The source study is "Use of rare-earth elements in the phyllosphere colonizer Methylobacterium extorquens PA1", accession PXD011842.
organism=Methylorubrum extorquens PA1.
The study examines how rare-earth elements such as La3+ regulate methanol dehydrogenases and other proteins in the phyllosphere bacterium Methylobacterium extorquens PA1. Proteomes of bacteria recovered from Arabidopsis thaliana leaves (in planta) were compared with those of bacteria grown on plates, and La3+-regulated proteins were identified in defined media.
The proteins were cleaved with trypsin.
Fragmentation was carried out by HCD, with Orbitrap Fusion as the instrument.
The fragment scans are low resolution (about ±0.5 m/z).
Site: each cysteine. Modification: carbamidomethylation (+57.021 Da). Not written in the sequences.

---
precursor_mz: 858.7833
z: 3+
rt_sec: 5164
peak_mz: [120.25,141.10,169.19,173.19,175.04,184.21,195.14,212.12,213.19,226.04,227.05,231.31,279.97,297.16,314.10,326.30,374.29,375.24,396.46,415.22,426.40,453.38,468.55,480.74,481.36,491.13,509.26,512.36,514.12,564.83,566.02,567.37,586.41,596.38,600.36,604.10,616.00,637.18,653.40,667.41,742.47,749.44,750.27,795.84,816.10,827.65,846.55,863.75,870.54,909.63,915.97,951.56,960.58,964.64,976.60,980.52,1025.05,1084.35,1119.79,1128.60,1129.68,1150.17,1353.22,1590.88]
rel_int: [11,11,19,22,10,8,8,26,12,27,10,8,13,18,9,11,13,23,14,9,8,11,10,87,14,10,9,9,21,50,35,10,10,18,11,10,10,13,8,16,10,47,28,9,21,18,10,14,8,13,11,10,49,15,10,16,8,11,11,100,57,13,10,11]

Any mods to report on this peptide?
No, there is none to report.

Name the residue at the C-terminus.
R (arginine).

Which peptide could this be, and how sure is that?
GLPQGIAEALEAPAGAPAPNPTAASFR
How sure: very strong, 99%

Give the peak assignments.
immonium F = 120.25, y1 = 175.04, y7(2+) = 375.24, b4 = 396.46, b5 = 453.38, y9(2+) or y4 = 480.74, y11(2+) = 564.83, y12(2+) = 600.36, y7 = 749.44, y7 isotope = 750.27, y8-NH3 = 846.55, y9 = 960.58, y11 = 1128.60, y11 isotope = 1129.68